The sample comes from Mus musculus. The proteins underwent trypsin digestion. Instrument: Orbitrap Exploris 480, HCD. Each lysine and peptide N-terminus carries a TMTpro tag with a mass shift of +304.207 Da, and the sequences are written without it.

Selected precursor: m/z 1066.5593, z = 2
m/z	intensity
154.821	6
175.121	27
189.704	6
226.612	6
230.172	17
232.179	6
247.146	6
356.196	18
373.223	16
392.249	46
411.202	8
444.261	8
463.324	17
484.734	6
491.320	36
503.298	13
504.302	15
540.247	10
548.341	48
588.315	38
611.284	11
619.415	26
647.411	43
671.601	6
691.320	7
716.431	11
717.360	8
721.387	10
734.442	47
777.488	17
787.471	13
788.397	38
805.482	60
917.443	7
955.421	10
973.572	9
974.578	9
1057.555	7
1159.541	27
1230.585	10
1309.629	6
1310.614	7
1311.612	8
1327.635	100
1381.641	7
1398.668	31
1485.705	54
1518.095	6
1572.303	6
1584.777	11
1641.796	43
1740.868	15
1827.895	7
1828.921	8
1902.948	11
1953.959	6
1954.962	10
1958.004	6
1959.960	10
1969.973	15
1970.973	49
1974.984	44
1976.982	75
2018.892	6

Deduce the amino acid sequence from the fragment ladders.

Precursor at m/z 1066.5593 and 2+, hence neutral mass 2131.104 Da.

Take water plus a proton (19.018) as the start and read the y series from the C-terminus:
y1 175.121: +156.103 = R
y3 373.223: +198.102 = a gap, perhaps P + T
y4 444.261: +71.038 = A
y6 588.315: +144.054 = a gap, perhaps G + S
y7 717.360: +129.045 = E
y8 788.397: +71.037 = A
y9 917.443: +129.046 = E
y ion 1159.541: +242.098 = a gap, perhaps N + Q
y ion 1230.585: +71.044 = A
y ion 1327.635: +97.050 = P
y ion 1398.668: +71.033 = A
y ion 1485.705: +87.037 = S
y ion 1584.777: +99.072 = V
y ion 1641.796: +57.019 = G
y ion 1740.868: +99.072 = V
The whole peptide (MH+) lies 391.24 above the last y ion, matching S with the terminal +304.21

b ladder (N-terminus first), start = proton (1.007):
b1 392.249: +391.242 = S with the terminal +304.21
b2 491.320: +99.071 = V
b3 548.341: +57.021 = G
b4 647.411: +99.070 = V
b5 734.442: +87.031 = S
b6 805.482: +71.040 = A
b8 973.572: +168.090 = a gap, perhaps A + P
b ion 1958.004: +984.432 = an unassigned stretch
From the final b ion to the whole peptide (MH+ minus water): 156.10 = R

These steps get as far as SVGVSAPA(242.098 Da)EAE(144.054 Da)A(198.102 Da)R, leaving the gaps open.

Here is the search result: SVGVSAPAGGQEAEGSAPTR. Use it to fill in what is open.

242.098 Da is GGQ, whose residues add up to 242.102.
144.054 Da is GS, whose residues add up to 144.053.
198.102 Da is PT, whose residues add up to 198.100.
Peptide mass: 2131.083 Da (calculated).

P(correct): 0.99
Peak assignments:
y1: 175.121
y3-17: 356.196
y3: 373.223
b1: 392.249
int PAGGQ: 411.202
y4: 444.261
a2: 463.324
b2: 491.320
int PAGGQE: 540.247
b3: 548.341
y6: 588.315
a4: 619.415
b4: 647.411
y15-17^2+: 691.320
b5-18: 716.431
y7: 717.360
b5: 734.442
a6: 777.488
b6-18: 787.471
y8: 788.397
b6: 805.482
y9: 917.443
b8: 973.572
b8 13C: 974.578
p-18^2+: 1057.555
y12: 1159.541
y13: 1230.585
y14-18: 1309.629
y14-17: 1310.614
y14-17 13C: 1311.612
y14: 1327.635
y15-17: 1381.641
y15: 1398.668
y16: 1485.705
y17: 1584.777
y18: 1641.796
y19: 1740.868
b19: 1958.004